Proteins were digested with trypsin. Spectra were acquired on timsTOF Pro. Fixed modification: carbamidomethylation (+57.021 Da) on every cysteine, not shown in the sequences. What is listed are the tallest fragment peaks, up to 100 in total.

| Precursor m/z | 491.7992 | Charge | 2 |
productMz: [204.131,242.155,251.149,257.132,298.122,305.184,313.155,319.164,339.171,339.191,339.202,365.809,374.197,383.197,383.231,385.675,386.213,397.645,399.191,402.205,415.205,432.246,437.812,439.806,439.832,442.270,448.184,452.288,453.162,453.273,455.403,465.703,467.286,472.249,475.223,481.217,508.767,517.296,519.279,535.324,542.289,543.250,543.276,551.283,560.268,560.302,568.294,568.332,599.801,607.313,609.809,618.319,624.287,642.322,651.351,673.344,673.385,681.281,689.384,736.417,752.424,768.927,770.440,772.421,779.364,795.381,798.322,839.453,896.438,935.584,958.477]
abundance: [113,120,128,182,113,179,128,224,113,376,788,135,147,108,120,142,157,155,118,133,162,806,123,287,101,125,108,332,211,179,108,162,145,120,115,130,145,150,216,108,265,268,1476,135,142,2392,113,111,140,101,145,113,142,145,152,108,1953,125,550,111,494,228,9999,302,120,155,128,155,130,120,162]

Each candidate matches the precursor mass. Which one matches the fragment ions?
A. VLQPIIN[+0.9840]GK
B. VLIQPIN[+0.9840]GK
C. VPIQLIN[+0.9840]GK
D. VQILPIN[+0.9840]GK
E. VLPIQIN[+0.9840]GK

Answer E: VLPIQIN[+0.9840]GK. The b and y ion matches total 5 for A, 5 for B, 5 for C, 4 for D and 7 for E.

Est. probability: 98%
Annotated peaks: 204.131 is y2, 319.164 is y3, 432.246 is y4, 560.302 is y5, 673.385 is y6, 770.440 is y7, 442.270 is y8^2, 543.276 is y5-NH3, 339.202 is int PIQ, 452.288 is int LPIQ